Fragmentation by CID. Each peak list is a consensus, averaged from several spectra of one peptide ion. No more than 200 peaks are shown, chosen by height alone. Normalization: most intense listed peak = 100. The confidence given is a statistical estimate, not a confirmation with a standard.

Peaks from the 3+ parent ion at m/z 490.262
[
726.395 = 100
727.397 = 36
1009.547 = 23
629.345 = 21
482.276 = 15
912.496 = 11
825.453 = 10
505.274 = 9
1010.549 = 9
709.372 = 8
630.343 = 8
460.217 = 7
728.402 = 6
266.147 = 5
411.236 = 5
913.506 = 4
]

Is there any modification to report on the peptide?
Yes. Reportable: carbamidomethylation on C4.

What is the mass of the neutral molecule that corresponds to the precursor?
From (m/z − 1.00728) × 3 we get 1467.764 Da.

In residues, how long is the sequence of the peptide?
It contains 13 residues.

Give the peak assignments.
726.395 y(6)
727.397 y(6) iso1
1009.547 y(9)
629.345 y(5)
482.276 y(4)
912.496 y(8)
825.453 y(7)
505.274 y(9)²⁺
1010.549 y(9) iso1
709.372 y(6)-NH3
630.343 y(5) iso1
460.217 b(4)
728.402 y(6) iso2
411.236 y(3)
913.506 y(8) iso1

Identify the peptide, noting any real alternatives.
SVLC(+57.02)PSVPFAVHR
Assignment confidence: almost certain, 99%